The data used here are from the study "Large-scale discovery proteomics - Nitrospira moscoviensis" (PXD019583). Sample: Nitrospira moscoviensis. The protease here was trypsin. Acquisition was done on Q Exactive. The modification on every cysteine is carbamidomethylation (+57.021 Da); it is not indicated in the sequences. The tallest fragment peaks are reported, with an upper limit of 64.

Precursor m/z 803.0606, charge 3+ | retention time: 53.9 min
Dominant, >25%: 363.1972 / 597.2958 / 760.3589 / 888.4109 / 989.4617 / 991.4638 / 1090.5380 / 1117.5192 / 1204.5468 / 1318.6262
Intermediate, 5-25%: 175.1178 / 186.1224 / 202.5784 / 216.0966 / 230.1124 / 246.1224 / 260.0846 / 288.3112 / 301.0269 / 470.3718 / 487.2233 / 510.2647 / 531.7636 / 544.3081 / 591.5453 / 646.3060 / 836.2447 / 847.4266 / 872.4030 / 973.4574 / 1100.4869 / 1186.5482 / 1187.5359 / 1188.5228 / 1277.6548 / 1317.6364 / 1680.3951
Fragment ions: y1 +R at 175.12, y3 +ST at 363.20, y4 +F at 510.26, y5 +S at 597.30, y6 +Y at 760.36, y7 +Q at 888.41, y8 +T at 989.46, y9 +Q at 1117.52, y10 +S at 1204.55, y11 +L at 1317.64, b6 at 544.31, b11 at 991.46, b12 +V at 1090.54, y9-NH3 at 1100.49, y10-H2O at 1186.55, y10-NH3 at 1187.54, b11-H2O at 973.46, int(GK) at 186.12, int(SQ) at 216.10, int(QT) at 230.11, int(DSG) at 260.08
Rank 1: TGKGTVSTDSGVLSQTQYSFSTR
ID confidence: 99%
Could also be: nothing close
Molecular formula: C101H163N29O39
Precursor error: -2.6 ppm
From protein: Osmotically inducible, stress-inducible membrane protein (osmC, A0A0K2GCW1)
Location: 15-37
Observed mass: 2406.160 Da